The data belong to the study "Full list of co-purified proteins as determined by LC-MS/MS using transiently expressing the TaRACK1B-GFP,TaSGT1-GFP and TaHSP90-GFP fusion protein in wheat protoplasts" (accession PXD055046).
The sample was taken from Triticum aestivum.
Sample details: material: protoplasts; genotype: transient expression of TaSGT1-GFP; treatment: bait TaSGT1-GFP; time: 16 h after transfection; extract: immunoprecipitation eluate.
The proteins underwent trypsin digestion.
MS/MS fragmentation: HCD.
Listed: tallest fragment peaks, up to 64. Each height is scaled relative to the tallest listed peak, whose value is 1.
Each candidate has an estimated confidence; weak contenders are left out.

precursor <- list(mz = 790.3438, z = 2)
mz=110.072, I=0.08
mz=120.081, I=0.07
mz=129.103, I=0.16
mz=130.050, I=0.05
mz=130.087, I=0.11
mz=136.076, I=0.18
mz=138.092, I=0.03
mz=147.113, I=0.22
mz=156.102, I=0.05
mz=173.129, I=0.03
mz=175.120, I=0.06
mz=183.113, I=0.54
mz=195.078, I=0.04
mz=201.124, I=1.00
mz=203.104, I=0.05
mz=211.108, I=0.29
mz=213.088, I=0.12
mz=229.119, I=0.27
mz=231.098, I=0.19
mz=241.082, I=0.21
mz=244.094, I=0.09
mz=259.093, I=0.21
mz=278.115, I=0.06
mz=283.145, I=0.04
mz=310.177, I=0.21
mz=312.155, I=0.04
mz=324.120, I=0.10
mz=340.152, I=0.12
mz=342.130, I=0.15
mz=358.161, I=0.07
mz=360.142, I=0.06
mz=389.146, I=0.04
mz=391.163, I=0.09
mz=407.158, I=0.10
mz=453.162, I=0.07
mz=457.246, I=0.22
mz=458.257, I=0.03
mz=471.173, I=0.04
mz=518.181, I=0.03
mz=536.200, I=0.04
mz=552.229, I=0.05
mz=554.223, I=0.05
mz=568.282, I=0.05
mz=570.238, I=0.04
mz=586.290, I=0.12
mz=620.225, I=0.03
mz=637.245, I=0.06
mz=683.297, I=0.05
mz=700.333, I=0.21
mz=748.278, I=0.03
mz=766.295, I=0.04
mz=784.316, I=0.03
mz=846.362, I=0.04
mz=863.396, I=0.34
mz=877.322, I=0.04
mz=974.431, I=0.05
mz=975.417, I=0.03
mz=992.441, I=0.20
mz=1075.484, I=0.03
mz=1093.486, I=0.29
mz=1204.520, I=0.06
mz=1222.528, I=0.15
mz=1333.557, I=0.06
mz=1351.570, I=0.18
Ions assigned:
ion	m/z
y1	147.113
y2	310.177
y3	457.246
y4	586.290
y5	700.333
y6	863.396
y7	992.441
y8	1093.486
y9	1222.528
y10	1351.570
b2	229.119
b3	358.161
y1-H2O	129.103
y1-NH3	130.087
y4-H2O	568.282
y6-NH3	846.362
y7-H2O	974.431
y7-NH3	975.417
y8-H2O	1075.484
y9-H2O	1204.520
y10-H2O	1333.557
b2-H2O	211.108
b3-H2O	340.152
b5-H2O	570.238
a2	201.124
internal ET-CO	203.104
internal ET-H2O	213.088
internal ET	231.098
internal EE-H2O	241.082
internal NE	244.094
internal EE	259.093
internal YN	278.115
internal EET-H2O	342.130
internal EET	360.142
internal EYN-H2O	389.146
internal NEF	391.163
internal EYN	407.158
internal EYNE	536.200
internal YNEF	554.223
Imm-F	120.081
Imm-Y	136.076
Best hit: EVEETEYNEFYK
Probability correct: 0.99
Molecular formula: C71H98N14O27; Calculated mass: 1578.6726 Da; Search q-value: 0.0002; Order not shown by the fragments: E1-V2